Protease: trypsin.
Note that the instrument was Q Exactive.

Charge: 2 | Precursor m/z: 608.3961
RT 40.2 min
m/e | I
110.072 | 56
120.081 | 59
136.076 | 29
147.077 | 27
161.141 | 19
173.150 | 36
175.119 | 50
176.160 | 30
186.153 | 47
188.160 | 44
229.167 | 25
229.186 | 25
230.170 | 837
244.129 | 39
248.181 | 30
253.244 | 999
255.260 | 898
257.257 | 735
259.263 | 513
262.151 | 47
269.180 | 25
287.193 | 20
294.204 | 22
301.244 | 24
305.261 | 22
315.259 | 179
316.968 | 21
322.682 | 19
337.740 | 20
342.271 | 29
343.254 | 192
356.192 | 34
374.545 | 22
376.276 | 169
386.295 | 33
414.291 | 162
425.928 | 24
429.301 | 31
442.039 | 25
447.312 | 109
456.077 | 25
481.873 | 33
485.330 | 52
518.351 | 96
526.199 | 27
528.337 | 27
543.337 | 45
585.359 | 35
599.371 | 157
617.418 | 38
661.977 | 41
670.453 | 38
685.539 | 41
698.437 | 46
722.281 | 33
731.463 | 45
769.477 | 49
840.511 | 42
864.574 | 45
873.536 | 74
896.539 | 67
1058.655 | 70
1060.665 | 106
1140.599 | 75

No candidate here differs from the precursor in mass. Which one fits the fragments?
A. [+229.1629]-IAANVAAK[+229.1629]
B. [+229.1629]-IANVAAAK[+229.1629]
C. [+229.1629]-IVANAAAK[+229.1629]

[+229.1629]-IAANVAAK[+229.1629], option A. Count the b and y ions that match: 13 for A, 10 for B and 8 for C.

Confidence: 0.99
Matched peaks:
y1 376.276
y2 447.312
y3 518.351
y4 617.418
y5 731.463
y7 873.536
b1 343.254
b2 414.291
b3 485.330
b4 599.371
b5 698.437
b6 769.477
b7 840.511
y2-H2O 429.301
a1 315.259
a2 386.295
internal AANV 356.192
intact tag 230.170